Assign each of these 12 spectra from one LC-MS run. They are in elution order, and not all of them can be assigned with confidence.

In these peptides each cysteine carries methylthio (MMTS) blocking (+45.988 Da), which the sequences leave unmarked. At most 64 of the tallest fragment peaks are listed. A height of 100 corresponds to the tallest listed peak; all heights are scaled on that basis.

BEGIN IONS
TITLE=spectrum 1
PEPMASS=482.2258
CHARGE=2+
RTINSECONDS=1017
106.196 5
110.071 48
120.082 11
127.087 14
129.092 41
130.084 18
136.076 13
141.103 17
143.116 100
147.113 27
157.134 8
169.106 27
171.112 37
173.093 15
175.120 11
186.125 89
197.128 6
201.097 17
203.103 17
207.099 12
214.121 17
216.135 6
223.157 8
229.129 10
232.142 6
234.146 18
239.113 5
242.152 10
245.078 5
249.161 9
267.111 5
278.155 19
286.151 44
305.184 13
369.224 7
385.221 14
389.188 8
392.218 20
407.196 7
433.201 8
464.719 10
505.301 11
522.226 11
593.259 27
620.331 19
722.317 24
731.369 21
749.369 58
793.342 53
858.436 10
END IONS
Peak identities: 130.084 is y(1)-17; 143.116 is a(2); 147.113 is y(1); 171.112 is b(2); 242.152 is b(3); 278.155 is y(2); 389.188 is y(3)-18; 407.196 is y(3); 522.226 is y(4); 593.259 is y(5); 793.342 is y(7)
Top candidate: GLAEADEMK
Certainty: confident
Not ruled out: n/a
Calculated monoisotopic mass: 962.4379 Da | Precursor error: -0.9 ppm | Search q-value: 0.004

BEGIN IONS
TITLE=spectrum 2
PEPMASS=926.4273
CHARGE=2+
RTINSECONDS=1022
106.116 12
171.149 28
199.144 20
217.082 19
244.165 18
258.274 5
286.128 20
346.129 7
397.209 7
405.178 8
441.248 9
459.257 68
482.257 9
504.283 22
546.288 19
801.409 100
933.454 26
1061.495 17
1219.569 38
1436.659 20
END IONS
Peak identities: 171.149 is a(2); 199.144 is b(2); 217.082 is int(SE); 397.209 is b(4)-18; 441.248 is y(5)-18; 459.257 is y(5); 546.288 is y(6); 801.409 is y(9); 1061.495 is y(11); 1219.569 is y(13)
Top candidate: VVSESEGTEMPASSPGTGK as its M+2 isotope
Certainty: fairly confident
Not ruled out: n/a
Calculated monoisotopic mass: 1848.8411 Da | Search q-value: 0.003

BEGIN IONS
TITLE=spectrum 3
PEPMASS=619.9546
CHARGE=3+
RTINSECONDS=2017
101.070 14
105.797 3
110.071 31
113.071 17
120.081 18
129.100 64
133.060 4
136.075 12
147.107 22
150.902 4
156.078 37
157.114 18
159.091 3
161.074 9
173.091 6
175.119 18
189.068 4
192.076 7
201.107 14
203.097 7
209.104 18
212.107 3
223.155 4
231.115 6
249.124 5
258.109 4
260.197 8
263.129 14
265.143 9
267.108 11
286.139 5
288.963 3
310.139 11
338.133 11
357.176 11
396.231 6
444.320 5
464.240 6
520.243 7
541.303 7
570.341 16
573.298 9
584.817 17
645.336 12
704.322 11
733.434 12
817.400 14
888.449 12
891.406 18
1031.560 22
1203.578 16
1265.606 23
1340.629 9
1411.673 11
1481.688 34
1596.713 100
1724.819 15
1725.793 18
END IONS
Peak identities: 101.070 is Q immonium; 110.071 is H immonium; 161.074 is a(2); 175.119 is y(1); 189.068 is b(2); 704.322 is y(6); 817.400 is y(7); 888.449 is y(8); 891.406 is y(16)-18(2+); 1340.629 is y(12); 1411.673 is y(13)
Top candidate: GMEQAIDSHAIAEEEAR as its M+1 isotope
Certainty: fairly confident
Not ruled out: n/a
Calculated monoisotopic mass: 1855.8370 Da | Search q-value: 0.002

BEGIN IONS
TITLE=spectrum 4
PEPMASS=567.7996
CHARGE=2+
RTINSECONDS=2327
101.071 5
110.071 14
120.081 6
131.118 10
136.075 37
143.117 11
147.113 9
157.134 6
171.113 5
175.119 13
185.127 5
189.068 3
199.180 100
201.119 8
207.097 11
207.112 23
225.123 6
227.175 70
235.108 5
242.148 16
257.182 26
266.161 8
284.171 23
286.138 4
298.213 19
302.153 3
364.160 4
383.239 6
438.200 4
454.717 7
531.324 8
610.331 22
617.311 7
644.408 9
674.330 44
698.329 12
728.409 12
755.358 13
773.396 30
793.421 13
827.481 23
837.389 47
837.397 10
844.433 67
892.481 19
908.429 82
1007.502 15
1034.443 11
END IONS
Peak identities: 110.071 is H immonium; 136.075 is Y immonium; 147.113 is y(1); 157.134 is int(LA-28); 185.127 is int(LA); 199.180 is a(2); 207.112 is int(AY-28); 227.175 is b(2); 235.108 is int(AY); 266.161 is y(2)-18; 284.171 is y(2); 298.213 is b(3); 383.239 is y(3); 454.717 is y(8)(2+); 610.331 is y(6)-64; 617.311 is y(5); 674.330 is y(6); 773.396 is y(7)-64; 837.389 is y(7); 844.433 is y(8)-64; 908.429 is y(8)
Top candidate: LLAYGSM(ox)VHK
Certainty: confident
Not ruled out: n/a
Calculated monoisotopic mass: 1133.5903 Da | Precursor error: -5.0 ppm | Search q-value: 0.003

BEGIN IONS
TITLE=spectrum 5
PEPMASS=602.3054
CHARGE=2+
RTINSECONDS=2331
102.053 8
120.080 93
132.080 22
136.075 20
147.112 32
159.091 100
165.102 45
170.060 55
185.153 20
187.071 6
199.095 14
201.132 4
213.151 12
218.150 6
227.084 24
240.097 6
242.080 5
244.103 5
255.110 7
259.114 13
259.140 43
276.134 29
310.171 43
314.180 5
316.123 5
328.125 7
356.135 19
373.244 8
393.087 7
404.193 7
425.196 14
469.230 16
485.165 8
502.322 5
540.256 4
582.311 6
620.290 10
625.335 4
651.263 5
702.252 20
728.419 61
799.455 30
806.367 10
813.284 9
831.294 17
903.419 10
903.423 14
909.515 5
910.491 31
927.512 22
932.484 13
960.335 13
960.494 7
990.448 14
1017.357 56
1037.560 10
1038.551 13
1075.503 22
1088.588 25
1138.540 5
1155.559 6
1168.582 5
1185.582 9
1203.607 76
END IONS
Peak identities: 147.112 is y(1); 159.091 is W immonium; 218.150 is y(2); 620.290 is y(6); 806.367 is y(7); 903.419 is y(8); 990.448 is y(9)
Top candidate: VLSPWSAEDAK as its M+1 isotope
Certainty: leaning
Not ruled out: n/a

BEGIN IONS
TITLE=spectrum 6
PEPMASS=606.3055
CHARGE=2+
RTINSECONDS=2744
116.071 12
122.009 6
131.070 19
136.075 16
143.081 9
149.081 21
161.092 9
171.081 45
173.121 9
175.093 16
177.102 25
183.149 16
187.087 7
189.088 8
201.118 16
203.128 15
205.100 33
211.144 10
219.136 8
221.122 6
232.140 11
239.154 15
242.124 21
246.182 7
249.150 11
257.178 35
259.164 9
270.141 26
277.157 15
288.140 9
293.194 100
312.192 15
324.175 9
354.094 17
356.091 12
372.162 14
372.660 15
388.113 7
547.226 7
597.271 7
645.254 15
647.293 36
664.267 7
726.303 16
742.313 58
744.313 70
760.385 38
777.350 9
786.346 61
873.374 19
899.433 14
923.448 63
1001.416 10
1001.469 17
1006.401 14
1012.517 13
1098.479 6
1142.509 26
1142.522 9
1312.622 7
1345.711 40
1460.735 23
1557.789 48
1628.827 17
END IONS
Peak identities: 136.075 is Y immonium; 270.141 is b(3)-18; 647.293 is y(5); 760.385 is y(6); 923.448 is y(7)
Top candidate: SSIYITCHLK as its M+1 isotope
Certainty: tentative
Not ruled out: n/a

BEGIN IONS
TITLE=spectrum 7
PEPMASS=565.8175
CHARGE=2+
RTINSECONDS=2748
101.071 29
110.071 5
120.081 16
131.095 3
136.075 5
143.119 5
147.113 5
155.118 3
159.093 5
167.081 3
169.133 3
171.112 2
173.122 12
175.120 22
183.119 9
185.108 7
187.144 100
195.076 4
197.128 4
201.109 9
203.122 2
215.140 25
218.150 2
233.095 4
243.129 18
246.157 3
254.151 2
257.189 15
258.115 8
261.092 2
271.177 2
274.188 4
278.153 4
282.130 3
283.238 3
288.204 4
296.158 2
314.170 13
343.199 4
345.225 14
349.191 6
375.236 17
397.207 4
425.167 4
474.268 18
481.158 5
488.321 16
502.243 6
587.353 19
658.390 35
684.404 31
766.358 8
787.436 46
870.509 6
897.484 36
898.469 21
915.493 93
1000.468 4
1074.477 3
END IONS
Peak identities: 101.071 is Q immonium; 175.120 is y(1); 187.144 is a(2); 197.128 is b(2)-18; 215.140 is b(2); 271.177 is y(2)-17; 288.204 is y(2); 343.199 is b(3); 658.390 is y(5); 787.436 is y(6); 897.484 is y(7)-18; 898.469 is y(7)-17; 915.493 is y(7)
Top candidate: LTQELQELR as its M+1 isotope
Certainty: confident
Not ruled out: n/a
Calculated monoisotopic mass: 1128.6139 Da | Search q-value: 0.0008

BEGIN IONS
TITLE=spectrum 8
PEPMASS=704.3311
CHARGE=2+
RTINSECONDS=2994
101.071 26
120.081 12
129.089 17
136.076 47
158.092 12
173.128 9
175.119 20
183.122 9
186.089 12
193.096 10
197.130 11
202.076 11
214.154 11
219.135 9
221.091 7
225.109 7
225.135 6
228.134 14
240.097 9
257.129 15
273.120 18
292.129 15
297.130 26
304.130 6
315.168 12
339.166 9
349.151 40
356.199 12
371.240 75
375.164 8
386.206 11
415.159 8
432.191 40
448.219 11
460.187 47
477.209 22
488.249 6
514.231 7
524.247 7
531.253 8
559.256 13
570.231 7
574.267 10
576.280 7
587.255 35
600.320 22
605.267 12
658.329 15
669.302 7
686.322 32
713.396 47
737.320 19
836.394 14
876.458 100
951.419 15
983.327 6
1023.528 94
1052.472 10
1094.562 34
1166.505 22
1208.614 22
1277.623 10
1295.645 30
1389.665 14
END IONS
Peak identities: 101.071 is a(1); 136.076 is Y immonium; 158.092 is y(1)-17; 175.119 is y(1); 214.154 is a(2); 339.166 is b(3)-17; 356.199 is b(3); 574.267 is y(4); 737.320 is y(5); 836.394 is y(6); 951.419 is y(7); 1052.472 is y(8); 1166.505 is y(9)
Top candidate: QLNTDVYIHCR
Certainty: fairly confident
Not ruled out: n/a
Calculated monoisotopic mass: 1406.6435 Da | Precursor error: +3.0 ppm | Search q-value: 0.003

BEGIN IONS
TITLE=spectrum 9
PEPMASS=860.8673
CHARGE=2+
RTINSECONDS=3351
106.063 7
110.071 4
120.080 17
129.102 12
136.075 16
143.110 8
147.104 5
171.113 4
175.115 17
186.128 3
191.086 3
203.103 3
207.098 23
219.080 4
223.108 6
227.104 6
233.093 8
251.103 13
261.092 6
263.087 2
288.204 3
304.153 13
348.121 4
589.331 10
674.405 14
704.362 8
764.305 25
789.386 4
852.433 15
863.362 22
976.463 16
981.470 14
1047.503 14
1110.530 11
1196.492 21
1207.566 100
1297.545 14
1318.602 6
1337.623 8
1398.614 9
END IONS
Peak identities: 120.080 is F immonium; 764.305 is y(6); 863.362 is y(7); 976.463 is y(8); 1047.503 is y(9); 1196.492 is y(10); 1297.545 is y(11); 1398.614 is y(12)
Top candidate: SSFTTCALVSEEDER as its M+1 isotope
Certainty: confident
Not ruled out: n/a
Calculated monoisotopic mass: 1718.7128 Da | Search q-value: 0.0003

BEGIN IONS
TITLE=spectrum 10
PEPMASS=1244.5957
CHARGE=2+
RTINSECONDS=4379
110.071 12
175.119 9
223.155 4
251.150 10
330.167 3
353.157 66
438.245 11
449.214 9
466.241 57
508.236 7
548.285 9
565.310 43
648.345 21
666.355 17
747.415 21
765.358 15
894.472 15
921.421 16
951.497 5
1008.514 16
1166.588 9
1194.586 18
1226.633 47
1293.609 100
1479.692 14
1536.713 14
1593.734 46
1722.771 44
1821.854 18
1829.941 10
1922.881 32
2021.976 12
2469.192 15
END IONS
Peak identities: 110.071 is H immonium; 175.119 is y(1); 223.155 is int(HL-28); 251.150 is int(HL); 330.167 is int(TVE); 353.157 is b(3); 438.245 is a(4); 449.214 is b(4)-17; 466.241 is b(4); 508.236 is y(4); 548.285 is b(5)-17; 565.310 is b(5); 648.345 is b(6)-18; 666.355 is b(6); 747.415 is b(7)-18; 894.472 is b(8); 921.421 is y(9); 951.497 is b(9); 1008.514 is b(10); 1166.588 is a(11); 1194.586 is b(11); 1293.609 is y(12); 1479.692 is y(13); 1536.713 is y(14); 1593.734 is y(15); 1722.771 is y(16); 1821.854 is y(17); 1922.881 is y(18); 2021.976 is y(19)
Top candidate: TNHLVTVEGGWPQFGVGAEICAR as its M+1 isotope
Certainty: confident
Not ruled out: n/a
Calculated monoisotopic mass: 2486.1835 Da | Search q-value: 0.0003

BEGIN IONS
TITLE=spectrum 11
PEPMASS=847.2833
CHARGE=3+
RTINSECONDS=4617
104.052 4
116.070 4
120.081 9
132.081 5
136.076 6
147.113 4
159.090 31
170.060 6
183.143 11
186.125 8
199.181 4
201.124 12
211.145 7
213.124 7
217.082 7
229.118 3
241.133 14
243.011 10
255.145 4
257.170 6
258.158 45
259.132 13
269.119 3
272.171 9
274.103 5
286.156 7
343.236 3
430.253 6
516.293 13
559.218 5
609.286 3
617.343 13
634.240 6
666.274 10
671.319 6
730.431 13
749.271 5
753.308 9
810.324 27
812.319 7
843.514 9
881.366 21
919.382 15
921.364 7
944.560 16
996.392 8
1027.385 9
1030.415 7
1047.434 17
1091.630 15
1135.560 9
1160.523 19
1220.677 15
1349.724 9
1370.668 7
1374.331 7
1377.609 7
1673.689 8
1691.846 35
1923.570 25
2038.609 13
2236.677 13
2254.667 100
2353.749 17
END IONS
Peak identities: 159.090 is W immonium; 217.082 is int(SE); 255.145 is y(2)-17; 258.158 is a(2); 272.171 is y(2); 286.156 is b(2); 666.274 is y(6); 753.308 is y(7); 810.324 is y(8); 881.366 is y(9); 919.382 is b(9); 1923.570 is y(19); 2038.609 is y(20); 2236.677 is y(22)-18; 2254.667 is y(22); 2353.749 is y(23)
Top candidate: WVSEDGSSAVCGCCDAGSCSGTPR and a sodium ion in place of a proton (+21.982 Da), position not fixed by the fragments
Certainty: tentative
Not ruled out: n/a

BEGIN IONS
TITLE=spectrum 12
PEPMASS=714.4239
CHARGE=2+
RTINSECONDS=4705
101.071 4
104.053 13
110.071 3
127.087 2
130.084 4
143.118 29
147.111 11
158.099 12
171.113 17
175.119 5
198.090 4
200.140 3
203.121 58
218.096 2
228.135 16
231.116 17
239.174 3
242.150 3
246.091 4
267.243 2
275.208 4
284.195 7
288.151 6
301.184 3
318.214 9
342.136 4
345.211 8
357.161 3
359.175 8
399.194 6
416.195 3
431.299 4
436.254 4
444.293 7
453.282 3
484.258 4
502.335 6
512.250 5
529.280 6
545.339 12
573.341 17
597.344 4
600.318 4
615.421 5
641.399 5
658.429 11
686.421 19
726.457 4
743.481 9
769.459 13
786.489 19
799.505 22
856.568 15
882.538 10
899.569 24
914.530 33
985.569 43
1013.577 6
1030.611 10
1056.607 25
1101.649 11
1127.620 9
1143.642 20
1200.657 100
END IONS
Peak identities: 101.071 is Q immonium; 104.053 is M immonium; 130.084 is y(1)-17; 143.118 is a(2); 147.111 is y(1); 171.113 is b(2); 284.195 is b(3); 301.184 is y(2)-17; 318.214 is y(2); 359.175 is int(LNM); 431.299 is y(3); 512.250 is b(5)-17; 529.280 is b(5); 545.339 is y(4); 641.399 is y(5)-17; 658.429 is y(5); 769.459 is y(6)-17; 786.489 is y(6); 882.538 is y(7)-17; 899.569 is y(7); 1013.577 is y(8)-17; 1030.611 is y(8); 1127.620 is y(9)-17
Top candidate: GILNMLQINIK(carb)K
Certainty: fairly confident
Not ruled out: n/a
Calculated monoisotopic mass: 1426.8330 Da | Precursor error: +0.2 ppm | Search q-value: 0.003

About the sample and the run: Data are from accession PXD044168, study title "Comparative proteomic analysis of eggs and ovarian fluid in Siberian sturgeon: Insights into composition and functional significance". Derived from Acipenser baerii. Egg proteins extracted in urea/CHAPS lysis buffer; FASP digestion with TCEP/MMTS and trypsin; Evosep One 88 min gradient on C18 AQ column; Orbitrap Exploris 480 data-dependent acquisition, top 40, HCD NCE 30%. Protease: trypsin. MS used: Orbitrap Exploris 480.